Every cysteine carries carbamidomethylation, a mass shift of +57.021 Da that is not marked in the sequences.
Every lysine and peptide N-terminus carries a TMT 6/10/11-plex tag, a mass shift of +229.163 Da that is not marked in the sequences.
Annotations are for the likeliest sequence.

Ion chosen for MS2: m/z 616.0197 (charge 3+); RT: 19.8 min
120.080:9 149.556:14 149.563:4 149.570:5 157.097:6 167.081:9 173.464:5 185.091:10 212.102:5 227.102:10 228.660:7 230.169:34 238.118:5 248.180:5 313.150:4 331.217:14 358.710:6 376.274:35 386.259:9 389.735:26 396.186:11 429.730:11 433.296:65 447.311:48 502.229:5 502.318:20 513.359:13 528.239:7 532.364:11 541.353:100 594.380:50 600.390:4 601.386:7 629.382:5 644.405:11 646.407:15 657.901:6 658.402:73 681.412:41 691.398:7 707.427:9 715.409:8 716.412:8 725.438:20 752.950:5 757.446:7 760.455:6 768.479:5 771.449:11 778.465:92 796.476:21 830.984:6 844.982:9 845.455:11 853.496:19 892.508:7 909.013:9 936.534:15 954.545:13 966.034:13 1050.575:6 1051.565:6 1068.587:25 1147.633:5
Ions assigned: b(3) (541.353); y(5) (778.465); y(3) (594.380); y(2) (447.311); y(4) (681.412); y(1) (376.274); tag ion (230.169); y(5) 2+ (389.735); b(9) (1068.587); b(6) (796.476); b(5) (725.438); b(7) (853.496); b(8)-H2O (936.534); b(1) (331.217); a(3) (513.359); b(8) (954.545); internal PS (185.091); imm F (120.080); b(5)-H2O (707.427); internal PS-H2O (167.081); y(6) (892.508); internal PSAGTN (528.239); y(5)-H2O (760.455); y(8) (1050.575); internal PS-CO (157.097); b(9)-NH3 (1051.565); a(6) (768.479); b(10)-H2O (1147.633); internal NP (212.102); internal TNP (313.150)
Best hit: TPIPSAGTNPSFAK
Confidence in the match: 0.99
Mods: only the fixed ones | Elemental formula: C78[13C]8H138N18[15N]2O24 | Precursor mass error: -1.6 ppm | Bonds covered: 11 of 13 | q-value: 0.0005 | Species: Chaetomium thermophilum | Precursor neutral mass: 1845.037 Da | Stretches of unproven order: P2-I3, P4-S5

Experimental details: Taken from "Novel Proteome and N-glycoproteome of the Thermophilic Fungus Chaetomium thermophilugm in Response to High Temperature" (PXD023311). This one is from Thermochaetoides thermophila. Digestion protease: trypsin. For these measurements the instrument was Q Exactive Plus and fragmentation was done by HCD.